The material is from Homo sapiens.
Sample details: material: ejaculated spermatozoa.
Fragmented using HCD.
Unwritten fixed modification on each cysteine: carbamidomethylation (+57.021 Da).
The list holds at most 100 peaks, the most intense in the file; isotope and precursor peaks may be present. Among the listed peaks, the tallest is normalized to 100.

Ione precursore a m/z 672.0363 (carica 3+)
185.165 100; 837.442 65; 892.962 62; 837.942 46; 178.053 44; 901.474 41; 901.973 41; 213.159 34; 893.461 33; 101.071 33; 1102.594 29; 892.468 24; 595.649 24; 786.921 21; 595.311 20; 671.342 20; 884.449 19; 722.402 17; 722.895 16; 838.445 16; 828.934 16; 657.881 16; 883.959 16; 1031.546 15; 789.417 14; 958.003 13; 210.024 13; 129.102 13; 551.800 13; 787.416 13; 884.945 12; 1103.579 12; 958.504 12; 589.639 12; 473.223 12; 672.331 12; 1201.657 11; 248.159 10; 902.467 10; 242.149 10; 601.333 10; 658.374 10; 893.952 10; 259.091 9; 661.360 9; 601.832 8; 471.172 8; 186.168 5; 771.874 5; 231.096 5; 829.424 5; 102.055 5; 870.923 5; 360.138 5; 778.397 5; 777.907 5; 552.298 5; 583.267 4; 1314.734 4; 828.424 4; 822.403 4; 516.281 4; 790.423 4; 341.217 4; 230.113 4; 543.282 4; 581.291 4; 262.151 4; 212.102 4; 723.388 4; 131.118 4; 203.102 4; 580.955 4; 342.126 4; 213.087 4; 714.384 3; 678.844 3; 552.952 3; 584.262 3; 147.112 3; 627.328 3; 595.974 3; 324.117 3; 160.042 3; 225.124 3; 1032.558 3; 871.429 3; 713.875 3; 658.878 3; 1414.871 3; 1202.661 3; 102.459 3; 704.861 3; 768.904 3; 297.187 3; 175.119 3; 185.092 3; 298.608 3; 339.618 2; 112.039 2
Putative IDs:
1) VLQTEELVANKQQRETK (confidence 0.99)
PTMs: none; Formula: C85H148N26O30; Calculated monoisotopic mass: 2013.0855 Da; Mass error: +0.8 ppm; Share of listed intensity explained: 72%; Cleavages seen: 13 of 16; Protein: Semenogelin-1 (SEMG1, P04279); Taxon: Homo sapiens; Measured neutral mass: 2013.087 Da
Assignments:
ion	m/z
Imm-Q	101.071
Imm-E	102.055
y1-H2O	129.102
y1	147.112
a2	185.165
a2 M+1	186.168
int. TE-CO	203.102
int. QT-H2O	212.102
int. TE-H2O	213.087
b2	213.159
int. QT	230.113
int. TE	231.096
int. LQ	242.149
y2	248.159
int. EE	259.091
b3	341.217
int. TEE-H2O	342.126
int. TEE	360.138
int. TEEL	473.223
y8++	516.281
y9-NH3++	543.282
y9++	551.800
y9++ M+1	552.298
y10++	601.333
y10++ M+1	601.832
y11++	657.881
y5	661.360
y12-NH3++	713.875
y12++	722.402
y13-H2O++	777.907
y13-NH3++	778.397
y13++	786.921
y13++ M+1	787.416
y6	789.417
y6 M+1	790.423
y14-H2O++	828.424
y14-NH3++	828.934
y14++	837.442
y14++ M+1	837.942
y14++ M+2	838.445
b15++	883.959
y15-H2O++	892.468
y15-NH3++	892.962
y15-NH3++ M+1	893.461
y15++	901.474
y15++ M+1	901.973
y15++ M+2	902.467
y16++	958.003
y16++ M+1	958.504
y8	1031.546
y8 M+1	1032.558
y9	1102.594
y10	1201.657
y10 M+1	1202.661
y11	1314.734